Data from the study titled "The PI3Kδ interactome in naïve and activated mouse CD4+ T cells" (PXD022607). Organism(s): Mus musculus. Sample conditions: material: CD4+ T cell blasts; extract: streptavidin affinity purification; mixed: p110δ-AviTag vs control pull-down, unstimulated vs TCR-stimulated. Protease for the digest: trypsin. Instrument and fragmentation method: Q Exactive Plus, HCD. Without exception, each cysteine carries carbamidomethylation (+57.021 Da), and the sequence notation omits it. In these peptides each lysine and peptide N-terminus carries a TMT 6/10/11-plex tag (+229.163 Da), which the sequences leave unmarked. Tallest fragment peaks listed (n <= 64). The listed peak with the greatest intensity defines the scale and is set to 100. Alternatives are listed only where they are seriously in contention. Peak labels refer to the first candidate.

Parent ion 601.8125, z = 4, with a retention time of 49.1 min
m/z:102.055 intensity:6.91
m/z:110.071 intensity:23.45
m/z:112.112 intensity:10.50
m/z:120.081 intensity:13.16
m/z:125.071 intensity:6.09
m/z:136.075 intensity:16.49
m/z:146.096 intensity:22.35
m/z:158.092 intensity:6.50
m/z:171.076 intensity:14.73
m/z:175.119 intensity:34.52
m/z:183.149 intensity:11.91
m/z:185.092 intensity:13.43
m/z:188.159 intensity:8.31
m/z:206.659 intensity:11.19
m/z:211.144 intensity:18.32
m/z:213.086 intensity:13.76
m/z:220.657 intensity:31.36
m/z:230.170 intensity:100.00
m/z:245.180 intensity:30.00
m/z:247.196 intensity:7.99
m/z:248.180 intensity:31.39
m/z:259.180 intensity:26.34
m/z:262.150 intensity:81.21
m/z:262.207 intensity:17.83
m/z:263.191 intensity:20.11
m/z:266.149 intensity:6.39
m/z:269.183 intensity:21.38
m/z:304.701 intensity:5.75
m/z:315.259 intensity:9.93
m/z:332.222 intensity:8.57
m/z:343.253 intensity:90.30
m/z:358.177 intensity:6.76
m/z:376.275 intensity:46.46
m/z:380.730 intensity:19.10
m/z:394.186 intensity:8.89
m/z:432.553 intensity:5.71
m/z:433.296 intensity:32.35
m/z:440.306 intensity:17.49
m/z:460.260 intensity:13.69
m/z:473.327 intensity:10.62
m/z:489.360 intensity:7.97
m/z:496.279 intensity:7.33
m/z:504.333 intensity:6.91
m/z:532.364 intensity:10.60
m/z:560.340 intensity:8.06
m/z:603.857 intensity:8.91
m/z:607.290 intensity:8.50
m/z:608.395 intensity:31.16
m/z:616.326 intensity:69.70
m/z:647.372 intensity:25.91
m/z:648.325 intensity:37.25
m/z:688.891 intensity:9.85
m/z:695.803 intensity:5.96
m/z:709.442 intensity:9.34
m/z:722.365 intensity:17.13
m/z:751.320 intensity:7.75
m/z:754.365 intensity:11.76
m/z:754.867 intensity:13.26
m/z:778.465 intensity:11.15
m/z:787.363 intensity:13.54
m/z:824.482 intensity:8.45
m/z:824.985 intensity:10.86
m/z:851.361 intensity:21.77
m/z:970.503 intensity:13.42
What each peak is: 102.055 Imm-E, 158.092 y1-17, 175.119 y1, 230.170 tag ion, 262.150 y2, 266.149 int. PPA, 315.259 a1, 343.253 b1, 432.553 y9^3, 440.306 b2, 608.395 b4, 616.326 y9-64^2, 648.325 y9^2, 709.442 b5, 722.365 y11-64^2, 754.365 y11^2, 754.867 y11^2 isotope, 778.465 b6-18
Peptide: LPPATSTPDPSKTEM[+15.9949]DSR
Estimated probability: 0.40
Close rivals: anything else, probability 0.60